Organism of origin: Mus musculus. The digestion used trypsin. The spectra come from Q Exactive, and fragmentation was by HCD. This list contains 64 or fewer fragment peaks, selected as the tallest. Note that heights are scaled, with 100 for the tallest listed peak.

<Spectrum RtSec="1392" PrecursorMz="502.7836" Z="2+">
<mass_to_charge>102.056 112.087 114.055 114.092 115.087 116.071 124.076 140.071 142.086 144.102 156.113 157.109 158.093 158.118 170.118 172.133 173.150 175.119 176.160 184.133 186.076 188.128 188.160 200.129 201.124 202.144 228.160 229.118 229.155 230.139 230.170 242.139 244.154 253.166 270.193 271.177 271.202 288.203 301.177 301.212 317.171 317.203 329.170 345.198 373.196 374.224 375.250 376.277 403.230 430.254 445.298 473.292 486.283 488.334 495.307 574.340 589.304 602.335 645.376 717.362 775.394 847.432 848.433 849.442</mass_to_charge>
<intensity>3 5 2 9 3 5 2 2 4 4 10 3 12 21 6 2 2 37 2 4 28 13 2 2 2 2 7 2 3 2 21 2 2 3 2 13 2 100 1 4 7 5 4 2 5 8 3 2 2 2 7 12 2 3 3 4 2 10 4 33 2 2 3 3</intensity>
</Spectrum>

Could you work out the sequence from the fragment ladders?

The neutral mass calculated from the precursor m/z 502.7836 and charge 2+ is 1003.553 Da.

Here is the y series, read from the C-terminus and starting from water plus a proton (19.018):
y1 175.119: +156.101 = R
y2 288.203: +113.084 = L/I
y3 403.230: +115.027 = D
The gap from the last y ion to the whole peptide (MH+) is 601.33, which corresponds to a mass that would fit W + W, after taking off the terminal +229.16

b series read N-terminus first; origin at a proton (1.007):
b1 317.203: +316.196 = S with the terminal +229.16
b2 374.224: +57.021 = G
b3 473.292: +99.068 = V
b4 602.335: +129.043 = E
b5 717.362: +115.027 = D
What is left from the last b ion to MH+ less water: 269.19 = a gap (could be L/I + R, in either order)

matched_peptide = [TMT6plex]-SGVEDLR; calculated_mass = 1003.550 Da. Note that the steps do not separate L from I.

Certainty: 98%
Interpreted peaks:
imm(E) 102.06
imm(R-NH3) 112.09
y1-H2O 157.11
y1-NH3 158.09
y1 175.12
VE-CO internal 201.12
VE internal 229.12
whole tag 230.17
y2-H2O 270.19
y2-NH3 271.18
y2 288.20
b1 317.20
b2 374.22
y3 403.23
a3 445.30
b3 473.29
a4 574.34
b4 602.34
b5 717.36